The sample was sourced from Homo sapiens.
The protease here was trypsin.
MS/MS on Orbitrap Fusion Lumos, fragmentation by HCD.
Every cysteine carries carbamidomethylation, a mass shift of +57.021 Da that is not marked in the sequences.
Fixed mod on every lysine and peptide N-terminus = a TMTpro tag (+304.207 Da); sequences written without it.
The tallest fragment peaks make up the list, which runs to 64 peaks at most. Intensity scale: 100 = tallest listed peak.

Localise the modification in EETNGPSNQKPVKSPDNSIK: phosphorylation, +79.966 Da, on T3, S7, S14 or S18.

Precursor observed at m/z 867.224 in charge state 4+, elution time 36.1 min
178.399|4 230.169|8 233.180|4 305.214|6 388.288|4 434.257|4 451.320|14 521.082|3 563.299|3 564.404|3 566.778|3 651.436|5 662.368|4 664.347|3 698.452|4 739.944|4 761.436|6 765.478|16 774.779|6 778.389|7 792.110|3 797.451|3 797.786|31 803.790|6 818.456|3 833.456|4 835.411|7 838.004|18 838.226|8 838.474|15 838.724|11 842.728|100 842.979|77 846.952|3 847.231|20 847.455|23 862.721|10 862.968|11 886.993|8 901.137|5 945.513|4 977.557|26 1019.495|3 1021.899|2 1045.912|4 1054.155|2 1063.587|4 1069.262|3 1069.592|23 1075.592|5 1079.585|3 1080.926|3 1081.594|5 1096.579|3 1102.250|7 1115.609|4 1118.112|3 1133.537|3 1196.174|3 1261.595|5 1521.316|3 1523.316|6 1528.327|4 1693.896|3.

The modification is on S14: EETNGPSNQKPVKS(+79.97)PDNSIK. Placement on S14 fits y3 at 651.436, y4 at 765.478 and y6 at 977.557; placement on S18 does not. Checked against y9^2 at 838.474, b10^2 at 847.455 and y10^2 at 886.993: S14 fits, no fit for S7. A fit to y9^2 at 838.474, b10^2 at 847.455 and y10^2 at 886.993 is obtained with S14 and not with T3.

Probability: 99%
Fragment matches: precursor-98^4 (842.728), precursor-98^4+i (842.979), y6 (977.557), b10^2 (847.455), y10-98^2 (838.004), y4 (765.478), y9^2 (838.474), y1 (451.320), precursor-17^4 (862.968), precursor-18^4 (862.721), y10^2 (886.993), b4 (778.389), b5 (835.411), whole tag (305.214), b13^3 (774.779), b9 (1261.595), y3 (651.436), b16^3 (901.137), b12^2 (945.513), b1 (434.257), y8-98^2 (739.944), b8 (1133.537), y2 (564.404), b2 (563.299), b3 (664.347), b14-98^2 (1196.174), b10 (1693.896), b7 (1019.495), y11-98^2 (1054.155)